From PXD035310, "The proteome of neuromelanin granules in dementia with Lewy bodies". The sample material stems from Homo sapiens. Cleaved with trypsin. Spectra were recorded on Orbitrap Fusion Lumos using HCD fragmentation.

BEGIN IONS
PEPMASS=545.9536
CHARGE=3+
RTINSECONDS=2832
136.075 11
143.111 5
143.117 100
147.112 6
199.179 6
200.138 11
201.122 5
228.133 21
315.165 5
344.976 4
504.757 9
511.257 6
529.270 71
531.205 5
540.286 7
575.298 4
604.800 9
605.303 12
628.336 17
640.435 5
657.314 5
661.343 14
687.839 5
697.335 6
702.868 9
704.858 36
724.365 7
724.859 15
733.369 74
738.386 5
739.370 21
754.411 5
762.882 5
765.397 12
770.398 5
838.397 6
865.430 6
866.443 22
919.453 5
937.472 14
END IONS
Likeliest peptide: (+57.02)-IGSLDNITHVPGGGNK
Estimated confidence: 0.85
Chemical formula: C69H114N22O24 | Monoisotopic mass: 1634.8376 Da | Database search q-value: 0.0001 | Source protein: Microtubule-associated protein tau (MAPT, P10636) | Position in protein: 671-686 | Precursor neutral mass: 1634.839 Da
Assigned peaks:
ion	m/z
a1	143.117
y1	147.112
a2	200.138
internal SL	201.122
b2	228.133
b3	315.165
b9(2+)	504.757
y6	529.270
y12(2+)	604.800
y12(2+) 13C	605.303
y7	628.336
b6	657.314
y13(2+)	661.343
y14(2+)	704.858
y15-18(2+)	724.365
y15-17(2+)	724.859
y15(2+)	733.369
y8	765.397
b7	770.398
y9	866.443